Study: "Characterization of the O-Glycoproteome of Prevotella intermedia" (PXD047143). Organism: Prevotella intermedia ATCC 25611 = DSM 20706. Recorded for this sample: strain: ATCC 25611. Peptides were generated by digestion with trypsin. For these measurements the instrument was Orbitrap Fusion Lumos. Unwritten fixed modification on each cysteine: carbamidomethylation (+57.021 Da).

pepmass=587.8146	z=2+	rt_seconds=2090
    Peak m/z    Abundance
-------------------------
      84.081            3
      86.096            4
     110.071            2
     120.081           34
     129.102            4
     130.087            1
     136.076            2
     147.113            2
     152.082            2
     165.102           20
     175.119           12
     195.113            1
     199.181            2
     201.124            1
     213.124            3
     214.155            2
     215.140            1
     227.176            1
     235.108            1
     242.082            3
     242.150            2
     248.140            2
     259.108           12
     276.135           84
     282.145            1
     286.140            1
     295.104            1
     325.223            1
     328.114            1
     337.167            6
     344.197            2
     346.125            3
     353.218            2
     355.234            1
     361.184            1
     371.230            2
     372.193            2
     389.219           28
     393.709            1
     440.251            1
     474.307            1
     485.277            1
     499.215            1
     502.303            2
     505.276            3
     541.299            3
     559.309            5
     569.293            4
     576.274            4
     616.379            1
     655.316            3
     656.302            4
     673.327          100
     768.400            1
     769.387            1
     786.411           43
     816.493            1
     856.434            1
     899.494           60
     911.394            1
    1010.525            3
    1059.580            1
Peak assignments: 86.096 (imm(L/I)), 120.081 (imm(F)), 175.119 (y1), 199.181 (internal IL-CO), 214.155 (internal QI-CO), 227.176 (internal IL), 242.150 (internal QI), 248.140 (a2), 259.108 (b2-NH3), 276.135 (b2), 337.167 (y6^2), 355.234 (internal QIL), 361.184 (y3), 372.193 (b3-NH3), 389.219 (b3), 393.709 (y7^2), 474.307 (a4), 485.277 (b4-NH3), 499.215 (internal PSQAD), 502.303 (b4), 505.276 (y9-H2O^2), 576.274 (y5), 655.316 (y6-H2O), 656.302 (y6-NH3), 673.327 (y6), 768.400 (y7-H2O), 769.387 (y7-NH3), 786.411 (y7), 899.494 (y8), 1010.525 (y9-NH3)
Peptide call: FQILPSQADR - confident
Modifications: none | Formula: C52H83N15O16 | Mass error: +0.4 ppm | Share of listed intensity explained: 84% | Precursor neutral mass: 1173.615 Da | Termini: one end was not made by the enzyme